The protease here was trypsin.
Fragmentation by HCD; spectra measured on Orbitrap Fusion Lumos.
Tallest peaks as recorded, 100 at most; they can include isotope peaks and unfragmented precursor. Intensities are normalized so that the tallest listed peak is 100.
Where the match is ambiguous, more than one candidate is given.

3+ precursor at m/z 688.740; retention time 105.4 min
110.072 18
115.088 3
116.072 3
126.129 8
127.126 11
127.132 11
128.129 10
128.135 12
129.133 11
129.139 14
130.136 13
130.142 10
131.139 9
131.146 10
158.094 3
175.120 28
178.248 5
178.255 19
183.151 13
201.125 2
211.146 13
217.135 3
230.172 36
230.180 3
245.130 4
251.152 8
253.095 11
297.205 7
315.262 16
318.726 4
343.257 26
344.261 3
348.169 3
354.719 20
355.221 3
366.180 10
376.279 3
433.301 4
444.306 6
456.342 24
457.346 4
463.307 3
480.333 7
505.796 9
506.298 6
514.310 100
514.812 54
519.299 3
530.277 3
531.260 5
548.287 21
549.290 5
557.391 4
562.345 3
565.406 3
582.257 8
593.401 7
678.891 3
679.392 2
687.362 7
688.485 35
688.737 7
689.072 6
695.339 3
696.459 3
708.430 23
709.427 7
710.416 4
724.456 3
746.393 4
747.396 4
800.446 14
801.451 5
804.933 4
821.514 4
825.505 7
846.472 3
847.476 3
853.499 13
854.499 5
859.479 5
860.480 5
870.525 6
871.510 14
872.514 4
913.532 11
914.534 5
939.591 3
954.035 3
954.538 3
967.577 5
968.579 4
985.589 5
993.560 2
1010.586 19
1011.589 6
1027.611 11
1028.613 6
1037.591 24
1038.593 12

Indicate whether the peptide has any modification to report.
Yes, the peptide bears a TMT 6/10/11-plex tag on the N-terminus.

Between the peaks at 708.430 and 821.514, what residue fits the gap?
gap=113.084; residue=leucine or isoleucine (L/I); residue mass=113.084

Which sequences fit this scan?
[+229.1629]-ILHDITDPLIRPFER [very high]

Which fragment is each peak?
175.120 y1 | 548.287 y4 | 1027.611 y8 | 514.310 y8^2 | 678.891 y11^2 | 804.933 y13^2 | 343.257 b1 | 456.342 b2 | 593.401 b3 | 297.205 b3^2 | 708.430 b4 | 354.719 b4^2 | 821.514 b5 | 1037.591 b7 | 519.299 b7^2 | 158.094 y1-NH3 | 530.277 y4-H2O | 531.260 y4-NH3 | 800.446 y6-NH3 | 913.532 y7-NH3 | 1010.586 y8-NH3 | 505.796 y8-NH3^2 | 315.262 a1 | 565.406 a3 | 688.737 p^3 | 183.151 internal-PL-CO | 211.146 internal-PL | 217.135 internal-PF-CO | 245.130 internal-PF | 251.152 internal-LH | 253.095 internal-HD | 366.180 internal-LHD | 480.333 internal-PLIR | 724.456 internal-PLIRPF | 110.072 imm. H | 230.172 cleaved tag | 126.129 reporter | 127.126 reporter | 127.132 reporter | 128.129 reporter | 128.135 reporter | 129.133 reporter | 129.139 reporter | 130.136 reporter | 130.142 reporter | 131.139 reporter | 131.146 reporter | 344.261 b1 M+1 | 355.221 b4^2 M+1 | 457.346 b2 M+1 | 506.298 y8-NH3^2 M+1 | 514.812 y8^2 M+1 | 549.290 y4 M+1 | 679.392 y11^2 M+1 | 689.072 p^3 M+1 | 709.427 b4 M+1 | 801.451 y6-NH3 M+1 | 914.534 y7-NH3 M+1 | 1011.589 y8-NH3 M+1 | 1028.613 y8 M+1 | 1038.593 b7 M+1
Probable co-eluting peptide: [+229.1629]-VGGDSTLPFLHFEGK[+229.1629] (3+), giving 376.279 y1 | 433.301 y2 | 562.345 y3 | 746.393 b6 | 846.472 y5 | 859.479 b7